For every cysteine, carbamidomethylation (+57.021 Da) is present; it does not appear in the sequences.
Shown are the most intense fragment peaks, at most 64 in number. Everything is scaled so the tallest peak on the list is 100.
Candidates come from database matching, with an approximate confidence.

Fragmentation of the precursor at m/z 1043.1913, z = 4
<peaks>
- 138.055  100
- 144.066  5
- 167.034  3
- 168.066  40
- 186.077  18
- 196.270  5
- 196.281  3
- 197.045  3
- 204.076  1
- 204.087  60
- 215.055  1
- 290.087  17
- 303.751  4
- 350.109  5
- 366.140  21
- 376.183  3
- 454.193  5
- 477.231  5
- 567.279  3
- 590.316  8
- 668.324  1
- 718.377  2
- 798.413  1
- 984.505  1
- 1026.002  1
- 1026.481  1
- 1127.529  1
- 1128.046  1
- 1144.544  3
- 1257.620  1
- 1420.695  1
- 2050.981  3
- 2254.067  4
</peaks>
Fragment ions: 138.055: HexNAc fragment, 144.066: HexNAc fragment, 168.066: HexNAc-2H2O, 186.077: HexNAc-H2O, 204.087: HexNAc, 366.140: HexHexNAc, 590.316: y6, 798.413: y8, 984.505: y10, 1026.002: Y0++, 1144.544: y11, 1257.620: y12, 1420.695: y13, 2050.981: Y0, 2254.067: Y1
Candidate: SSLNQTYICSVAHPASSTK, glycosylated (about 2118 Da of glycan, composition uncertain), taking the precursor as the M+1 isotope peak
Posterior probability: 0.90
Next best: none
Observed mass: 4168.736 Da

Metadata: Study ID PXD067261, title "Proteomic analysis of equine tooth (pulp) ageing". Sample origin: Equus caballus. The protease used was trypsin. Spectra from Q Exactive HF.